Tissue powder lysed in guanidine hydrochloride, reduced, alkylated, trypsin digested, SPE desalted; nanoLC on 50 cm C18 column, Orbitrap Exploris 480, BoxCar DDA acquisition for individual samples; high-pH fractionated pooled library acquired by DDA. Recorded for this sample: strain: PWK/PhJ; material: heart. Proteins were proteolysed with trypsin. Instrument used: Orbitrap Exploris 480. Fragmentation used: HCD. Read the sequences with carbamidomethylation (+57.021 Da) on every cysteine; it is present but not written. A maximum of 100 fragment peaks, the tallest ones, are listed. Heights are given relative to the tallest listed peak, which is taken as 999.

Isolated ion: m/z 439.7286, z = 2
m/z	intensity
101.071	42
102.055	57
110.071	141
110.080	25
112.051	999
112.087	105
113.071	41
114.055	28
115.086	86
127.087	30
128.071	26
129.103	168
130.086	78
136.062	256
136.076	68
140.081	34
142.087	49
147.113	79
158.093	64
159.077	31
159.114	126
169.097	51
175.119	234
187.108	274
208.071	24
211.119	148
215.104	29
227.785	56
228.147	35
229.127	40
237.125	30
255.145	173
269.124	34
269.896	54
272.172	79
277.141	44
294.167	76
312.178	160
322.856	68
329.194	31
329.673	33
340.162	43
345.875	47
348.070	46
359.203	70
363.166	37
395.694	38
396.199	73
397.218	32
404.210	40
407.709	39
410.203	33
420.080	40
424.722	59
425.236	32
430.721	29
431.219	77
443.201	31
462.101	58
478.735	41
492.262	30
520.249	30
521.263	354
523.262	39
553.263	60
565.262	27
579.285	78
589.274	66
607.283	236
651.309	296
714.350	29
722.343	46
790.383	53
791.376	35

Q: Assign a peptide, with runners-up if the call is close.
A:
1. AREYSPR - 99%

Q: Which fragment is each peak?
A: y1 = 175.119, y2 = 272.172, y3 = 359.203, y5 = 651.309, y6²⁺ = 404.210, b2 = 228.147, b4 = 520.249, b5 = 607.283, y1-NH3 = 158.093, y2-NH3 = 255.145, y6-NH3 = 790.383, y6-NH3²⁺ = 395.694, b2-NH3 = 211.119, b3-NH3 = 340.162, b5-H2O = 589.274, a3 = 329.194, a5 = 579.285, p-H2O²⁺ = 430.721, p-NH3²⁺ = 431.219, Imm-E = 102.055, Imm-R-NH3 = 112.087, Imm-Y = 136.076